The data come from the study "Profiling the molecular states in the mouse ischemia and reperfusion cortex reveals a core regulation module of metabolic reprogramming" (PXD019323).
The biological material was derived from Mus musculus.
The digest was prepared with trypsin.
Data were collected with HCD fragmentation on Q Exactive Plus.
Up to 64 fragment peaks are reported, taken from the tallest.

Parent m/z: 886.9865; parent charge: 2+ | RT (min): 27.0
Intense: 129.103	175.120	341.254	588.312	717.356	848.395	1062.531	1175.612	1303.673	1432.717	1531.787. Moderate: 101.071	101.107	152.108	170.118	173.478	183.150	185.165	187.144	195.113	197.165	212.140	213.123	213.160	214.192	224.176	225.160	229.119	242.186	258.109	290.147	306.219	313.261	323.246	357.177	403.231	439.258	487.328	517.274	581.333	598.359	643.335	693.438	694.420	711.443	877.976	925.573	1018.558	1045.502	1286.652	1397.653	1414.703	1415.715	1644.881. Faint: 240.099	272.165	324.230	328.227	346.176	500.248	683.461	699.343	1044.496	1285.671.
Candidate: KLVEQLK[+86.0368]MEANIDR (0.90)
Monoisotopic mass: 1771.9502 Da
Precursor mass error: +4.6 ppm
Explained intensity: 77%
Bond coverage: 13 of 13
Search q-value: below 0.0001
Organism: Mus musculus
Stretches of unproven order: none
Explained peaks: 1062.531 y8; 848.395 y7; 1432.717 y11; 1175.612 y9; 1303.673 y10; 175.120 y1; 1531.787 y12; 588.312 y5; 717.356 y6; 341.254 b3; 1644.881 y13; 323.246 b3-H2O; 242.186 b2; 1286.652 y10-NH3; 224.176 b2-H2O; 1415.715 y11-H2O isotope; 214.192 a2; 357.177 internal-VEQ; 258.109 internal-EQ; 1414.703 y11-H2O; 290.147 y2; 517.274 y4; 185.165 internal-LV-CO; 229.119 internal-VE; 313.261 a3; 101.107 a1; 711.443 b6; 213.160 internal-LV; 225.160 b2-NH3; 403.231 y3; 598.359 b5; 925.573 b7; 877.976 parent-H2O++; 694.420 b6-NH3; 581.333 b5-NH3; 693.438 b6-H2O; 101.071 imm(Q); 643.335 y10-H2O++; 1045.502 y8-NH3; 699.343 y6-H2O; 1285.671 y10-H2O; 324.230 b3-NH3; 500.248 y4-NH3; 240.099 internal-EQ-H2O